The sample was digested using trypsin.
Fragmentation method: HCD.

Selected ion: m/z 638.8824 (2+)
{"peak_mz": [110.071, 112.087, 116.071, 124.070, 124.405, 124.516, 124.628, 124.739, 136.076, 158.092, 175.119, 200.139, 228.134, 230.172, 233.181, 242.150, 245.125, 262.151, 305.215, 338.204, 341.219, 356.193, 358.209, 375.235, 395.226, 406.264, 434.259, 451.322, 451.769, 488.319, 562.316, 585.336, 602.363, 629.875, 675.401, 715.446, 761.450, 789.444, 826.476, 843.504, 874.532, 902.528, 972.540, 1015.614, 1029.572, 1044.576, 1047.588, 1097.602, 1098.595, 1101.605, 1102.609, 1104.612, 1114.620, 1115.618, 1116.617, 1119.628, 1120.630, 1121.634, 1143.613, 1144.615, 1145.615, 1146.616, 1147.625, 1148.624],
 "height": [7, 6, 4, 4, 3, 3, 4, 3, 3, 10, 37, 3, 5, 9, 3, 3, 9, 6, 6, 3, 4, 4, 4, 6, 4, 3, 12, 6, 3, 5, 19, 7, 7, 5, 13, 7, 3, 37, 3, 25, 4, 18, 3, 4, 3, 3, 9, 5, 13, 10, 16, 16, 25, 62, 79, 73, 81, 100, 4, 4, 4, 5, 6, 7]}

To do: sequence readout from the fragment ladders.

With a charge of 2+, the precursor at m/z 638.8824 amounts to 1275.750 Da as a neutral molecule.

With water plus a proton (19.018) as the starting point, the y ladder from the C-terminus reads:
y1 175.119: +156.101 = R
y2 262.151: +87.032 = S
y3 375.235: +113.084 = L/I
y4 488.319: +113.084 = L/I
y5 602.363: +114.044 = N
y6 715.446: +113.083 = L/I
y7 843.504: +128.058 = Q
Subtracting the last y ion from MH+: 433.25 = E with the terminal +304.21

b ions in order from the N-terminus, measured from a proton (1.007):
b1 434.259: +433.252 = E with the terminal +304.21
b2 562.316: +128.057 = Q
b3 675.401: +113.085 = L/I
b4 789.444: +114.043 = N
b5 902.528: +113.084 = L/I
b6 1015.614: +113.086 = L/I
MH+ - H2O - last b ion: 243.13 = a gap, perhaps R + S

Calculated mass 1275.747 Da; matched peptide (+304.21)-EQLNLLSR. The mass differences alone cannot distinguish L from I.

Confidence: very high
Interpreted peaks: y1 (175.119) | y2 (262.151) | y3 (375.235) | y4 (488.319) | y5 (602.363) | y6 (715.446) | y7 (843.504) | b1 (434.259) | b2 (562.316) | b3 (675.401) | b4 (789.444) | b5 (902.528) | b6 (1015.614) | y1-17 (158.092) | y2-17 (245.125) | y3-17 (358.209) | y5-17 (585.336) | y7-17 (826.476) | a1 (406.264) | a4 (761.450) | a5 (874.532) | p-18^2 (629.875) | internal-LNL (341.219) | internal-QLN (356.193) | Imm-R-17 (112.087) | intact tag (305.215)